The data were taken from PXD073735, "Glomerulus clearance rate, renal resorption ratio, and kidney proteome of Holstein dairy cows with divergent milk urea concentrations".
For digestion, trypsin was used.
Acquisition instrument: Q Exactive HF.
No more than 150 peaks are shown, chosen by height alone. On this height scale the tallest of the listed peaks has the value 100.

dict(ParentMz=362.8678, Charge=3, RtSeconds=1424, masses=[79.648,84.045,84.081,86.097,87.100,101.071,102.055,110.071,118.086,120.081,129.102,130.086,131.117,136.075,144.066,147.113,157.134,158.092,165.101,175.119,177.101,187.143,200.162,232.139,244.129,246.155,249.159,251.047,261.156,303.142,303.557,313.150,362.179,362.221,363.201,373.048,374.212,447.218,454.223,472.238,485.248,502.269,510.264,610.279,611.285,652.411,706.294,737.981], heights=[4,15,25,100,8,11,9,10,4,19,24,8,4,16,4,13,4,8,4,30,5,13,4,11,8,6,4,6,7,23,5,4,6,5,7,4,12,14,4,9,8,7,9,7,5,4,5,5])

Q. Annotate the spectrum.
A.
- y1, 175.119
- y2, 246.155
- y3, 374.212
- y4, 502.269
- b2, 244.129
- b4, 472.238
- y1-NH3, 158.092
- y4-NH3, 485.248
- b4-H2O, 454.223
- imm Q-NH3, 84.045
- imm K-NH3, 84.081
- imm L/I, 86.097
- imm Q, 101.071
- imm L/I 13C, 87.100

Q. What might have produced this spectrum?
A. KDDLLQQAR
Conf.: confident
Alternatives: nothing close